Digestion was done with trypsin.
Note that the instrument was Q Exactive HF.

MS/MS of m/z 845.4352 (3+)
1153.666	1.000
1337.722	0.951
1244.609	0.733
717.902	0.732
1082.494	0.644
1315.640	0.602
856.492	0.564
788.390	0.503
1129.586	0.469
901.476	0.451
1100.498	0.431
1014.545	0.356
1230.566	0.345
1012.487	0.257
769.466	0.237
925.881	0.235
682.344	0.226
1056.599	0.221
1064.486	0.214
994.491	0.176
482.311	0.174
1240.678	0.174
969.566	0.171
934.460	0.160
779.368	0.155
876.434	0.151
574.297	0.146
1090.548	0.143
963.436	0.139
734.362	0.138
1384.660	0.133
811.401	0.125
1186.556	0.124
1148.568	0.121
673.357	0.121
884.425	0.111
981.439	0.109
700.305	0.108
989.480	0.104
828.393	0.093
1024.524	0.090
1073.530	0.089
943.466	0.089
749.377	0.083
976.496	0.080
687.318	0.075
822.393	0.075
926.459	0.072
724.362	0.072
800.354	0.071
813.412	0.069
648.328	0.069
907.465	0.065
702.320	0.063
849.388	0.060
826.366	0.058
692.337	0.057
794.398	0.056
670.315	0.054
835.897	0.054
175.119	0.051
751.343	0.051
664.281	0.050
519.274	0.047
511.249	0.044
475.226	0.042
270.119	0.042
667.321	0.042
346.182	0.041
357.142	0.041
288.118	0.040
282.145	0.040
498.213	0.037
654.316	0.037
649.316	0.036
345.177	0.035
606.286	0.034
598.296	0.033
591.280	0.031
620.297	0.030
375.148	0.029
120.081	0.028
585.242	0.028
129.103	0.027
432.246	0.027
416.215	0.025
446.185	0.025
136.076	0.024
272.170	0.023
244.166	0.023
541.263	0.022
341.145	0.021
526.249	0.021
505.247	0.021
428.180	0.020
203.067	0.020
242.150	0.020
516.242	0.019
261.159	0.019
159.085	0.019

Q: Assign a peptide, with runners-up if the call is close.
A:
#1 TDAIPHGSFSSPPSPSLSSSLPLPR (high, 99%)

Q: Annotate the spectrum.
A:
175.12 y1
272.17 y2
482.31 y4
769.47 y7
856.49 y8
969.57 y9
1056.60 y10
1153.67 y11
1240.68 y12
1337.72 y13
717.90 y14^2
288.12 b3
692.34 b7
779.37 b8
1100.50 b11
1082.49 b11-18
282.15 int SPP
120.08 immonium F
Likely also present: SDATADDLIDVVEGNR/2 at m/z 845.40, with b2 203.07, y3 346.18, b4 375.15, b5 446.19, y4 475.23, y5 574.30, y7 788.39, y8 901.48, y10 1129.59, y11 1244.61, y12 1315.64